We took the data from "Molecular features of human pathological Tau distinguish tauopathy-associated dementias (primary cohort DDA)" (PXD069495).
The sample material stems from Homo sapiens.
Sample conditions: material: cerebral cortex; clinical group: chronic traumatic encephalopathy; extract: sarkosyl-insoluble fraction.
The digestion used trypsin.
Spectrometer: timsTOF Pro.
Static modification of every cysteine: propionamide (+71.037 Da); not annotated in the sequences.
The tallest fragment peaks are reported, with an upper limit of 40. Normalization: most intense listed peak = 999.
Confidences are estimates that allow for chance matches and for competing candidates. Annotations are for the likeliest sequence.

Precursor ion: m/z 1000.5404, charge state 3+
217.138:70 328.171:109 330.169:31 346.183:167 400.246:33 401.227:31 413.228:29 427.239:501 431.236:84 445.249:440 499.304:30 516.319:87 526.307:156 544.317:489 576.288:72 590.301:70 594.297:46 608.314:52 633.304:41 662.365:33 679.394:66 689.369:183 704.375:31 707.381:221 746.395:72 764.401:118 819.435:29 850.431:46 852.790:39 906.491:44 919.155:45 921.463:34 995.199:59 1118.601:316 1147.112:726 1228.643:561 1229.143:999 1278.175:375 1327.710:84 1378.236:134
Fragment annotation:
| m/z | ion |
|---|---|
| 217.14 | a2 |
| 328.17 | b3-H2O |
| 346.18 | b3 |
| 427.24 | b4-H2O |
| 445.25 | b4 |
| 516.32 | a5 |
| 526.31 | b5-H2O |
| 544.32 | b5 |
| 689.37 | b6-H2O |
| 707.38 | b6 |
| 746.40 | b7-H2O |
| 764.40 | b7 |
| 850.43 | y7 |
| 906.49 | y16++ |
| 919.16 | y25+++ |
| 921.46 | y8 |
| 1118.60 | y20++ |
| 1147.11 | y21++ |
| 1228.64 | y22++ |
| 1229.14 | y22++ isotope |
| 1278.18 | y23++ |
| 1327.71 | y24++ |
| 1378.24 | y25++ |
Peptide call: MITVVYGPDLVNISHLNLVAFQEEVAK
Chance of being right: 90%
Elemental formula: C137H219N33O40S; Monoisotopic mass: 2998.5838 Da; Precursor mass error: +5.2 ppm; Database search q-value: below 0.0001; Protein: 1-phosphatidylinositol 4,5-bisphosphate phosphodiesterase beta-1 (PLCB1, Q9NQ66); Observed mass: 2998.599 Da